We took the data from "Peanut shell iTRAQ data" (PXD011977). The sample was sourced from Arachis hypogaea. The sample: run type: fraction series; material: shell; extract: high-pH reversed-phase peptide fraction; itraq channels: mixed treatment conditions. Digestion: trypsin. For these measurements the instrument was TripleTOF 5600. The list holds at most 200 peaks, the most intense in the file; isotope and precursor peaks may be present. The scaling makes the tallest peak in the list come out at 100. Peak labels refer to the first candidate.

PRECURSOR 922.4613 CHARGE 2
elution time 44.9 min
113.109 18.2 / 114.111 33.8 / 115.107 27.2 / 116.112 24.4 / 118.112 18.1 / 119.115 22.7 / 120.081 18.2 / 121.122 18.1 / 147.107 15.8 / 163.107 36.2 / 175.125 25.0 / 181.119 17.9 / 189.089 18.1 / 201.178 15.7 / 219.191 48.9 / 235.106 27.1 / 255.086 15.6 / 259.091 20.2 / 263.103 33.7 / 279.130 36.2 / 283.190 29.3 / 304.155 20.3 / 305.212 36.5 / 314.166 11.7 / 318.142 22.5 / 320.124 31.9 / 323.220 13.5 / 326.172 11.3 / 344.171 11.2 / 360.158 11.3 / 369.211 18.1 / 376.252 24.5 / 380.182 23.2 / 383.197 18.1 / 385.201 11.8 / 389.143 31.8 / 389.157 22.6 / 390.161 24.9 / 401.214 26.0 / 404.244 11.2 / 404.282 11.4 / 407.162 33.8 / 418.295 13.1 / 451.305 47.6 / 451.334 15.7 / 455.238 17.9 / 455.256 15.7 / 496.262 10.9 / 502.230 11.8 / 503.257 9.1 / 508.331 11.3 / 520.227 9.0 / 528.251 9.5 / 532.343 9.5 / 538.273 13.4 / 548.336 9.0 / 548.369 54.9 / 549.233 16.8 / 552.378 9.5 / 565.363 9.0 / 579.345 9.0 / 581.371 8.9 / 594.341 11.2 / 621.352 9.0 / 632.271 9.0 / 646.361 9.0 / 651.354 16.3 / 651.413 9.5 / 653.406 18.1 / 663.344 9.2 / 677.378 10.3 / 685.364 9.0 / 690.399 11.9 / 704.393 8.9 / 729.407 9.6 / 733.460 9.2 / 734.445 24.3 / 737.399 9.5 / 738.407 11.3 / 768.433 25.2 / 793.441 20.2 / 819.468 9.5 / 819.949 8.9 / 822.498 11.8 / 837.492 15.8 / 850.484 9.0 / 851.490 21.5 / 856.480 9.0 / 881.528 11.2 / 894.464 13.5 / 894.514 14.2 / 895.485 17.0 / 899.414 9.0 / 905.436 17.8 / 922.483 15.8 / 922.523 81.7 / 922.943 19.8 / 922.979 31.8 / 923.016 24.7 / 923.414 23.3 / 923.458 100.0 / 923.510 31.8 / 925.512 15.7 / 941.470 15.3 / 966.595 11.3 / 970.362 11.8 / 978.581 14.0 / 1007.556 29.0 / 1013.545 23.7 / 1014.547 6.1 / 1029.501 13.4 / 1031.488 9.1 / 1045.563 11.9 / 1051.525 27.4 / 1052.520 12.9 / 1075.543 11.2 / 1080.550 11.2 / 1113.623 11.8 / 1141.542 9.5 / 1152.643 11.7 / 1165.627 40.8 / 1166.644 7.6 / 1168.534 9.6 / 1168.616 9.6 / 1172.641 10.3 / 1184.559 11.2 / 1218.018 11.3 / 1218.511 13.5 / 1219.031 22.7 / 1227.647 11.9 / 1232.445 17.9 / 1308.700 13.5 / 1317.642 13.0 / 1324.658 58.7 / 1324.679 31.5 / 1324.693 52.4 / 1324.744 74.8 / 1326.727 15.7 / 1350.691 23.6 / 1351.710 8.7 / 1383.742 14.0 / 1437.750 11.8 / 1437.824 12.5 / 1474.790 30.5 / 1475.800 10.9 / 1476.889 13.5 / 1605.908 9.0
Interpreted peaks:
175.125 y1+ +R
304.155 y2+ +E
401.214 y3+ +P
538.273 y4+ +H
651.354 y5+ +L
793.441 y7+ +AA
894.464 y8+ +T
1007.556 y9+ +L
1227.647 y11+ +GY
1324.693 y12+ +P
1437.750 y13+ +I
263.103 b2+ +DF
320.124 b3+ +G
407.162 b4+ +S
520.227 b5+ +I
1051.525 b10+
383.197 y3-H2O+
704.393 y6-H2O+
1152.643 y10-H2O+
389.143 b4-H2O+
502.230 b5-H2O+
235.106 a2+
318.142 int PGY
113.109 tag reporter
114.111 tag reporter
115.107 tag reporter
116.112 tag reporter
118.112 tag reporter
119.115 tag reporter
121.122 tag reporter
1052.520 b10+ M+1
Proposed peptide: DFGSIPGYLTAALHPER (99%)
Modifications: none
Calculated monoisotopic mass: 1842.9264 Da
Error: -10.0 ppm
Matched intensity: 24%
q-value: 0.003
Measured neutral mass: 1842.908 Da
Residues whose order the peaks leave open: D1-F2, G7-Y8